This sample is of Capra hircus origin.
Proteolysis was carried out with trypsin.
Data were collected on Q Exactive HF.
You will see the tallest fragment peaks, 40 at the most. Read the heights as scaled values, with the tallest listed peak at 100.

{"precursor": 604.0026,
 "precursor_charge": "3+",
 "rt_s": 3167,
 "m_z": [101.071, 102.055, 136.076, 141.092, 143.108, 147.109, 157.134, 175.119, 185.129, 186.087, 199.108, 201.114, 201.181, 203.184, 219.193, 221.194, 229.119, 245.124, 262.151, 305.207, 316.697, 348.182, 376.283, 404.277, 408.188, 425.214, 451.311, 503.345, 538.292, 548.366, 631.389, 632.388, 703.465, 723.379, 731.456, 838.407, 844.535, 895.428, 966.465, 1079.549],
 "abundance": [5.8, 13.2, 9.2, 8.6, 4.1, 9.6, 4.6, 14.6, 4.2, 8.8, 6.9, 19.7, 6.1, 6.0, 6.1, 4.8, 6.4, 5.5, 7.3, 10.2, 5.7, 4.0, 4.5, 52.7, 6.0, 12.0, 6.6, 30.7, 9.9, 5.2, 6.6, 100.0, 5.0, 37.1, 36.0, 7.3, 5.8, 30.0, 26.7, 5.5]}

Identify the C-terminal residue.
Arginine, i.e. R.

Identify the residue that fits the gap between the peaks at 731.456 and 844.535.
Measured gap 113.079 versus residue mass 113.084: a match to leucine or isoleucine (L/I).

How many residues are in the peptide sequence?
It contains 14 residues.

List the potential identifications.
1. (+304.21)-VVEVLAGDGQLYSR: confident

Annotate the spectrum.
101.07 immonium Q | 102.06 immonium E | 136.08 immonium Y | 157.13 int. LA-CO | 175.12 y1 | 185.13 int. LA | 186.09 int. GQ | 229.12 int. VE | 245.12 y2-NH3 | 262.15 y2 | 376.28 a1 | 404.28 b1 | 408.19 y3-NH3 | 425.21 y3 | 503.35 b2 | 538.29 y4 | 632.39 b3 | 703.47 a4 | 723.38 y6 | 731.46 b4 | 838.41 y7 | 844.54 b5 | 895.43 y8 | 966.47 y9 | 1079.55 y10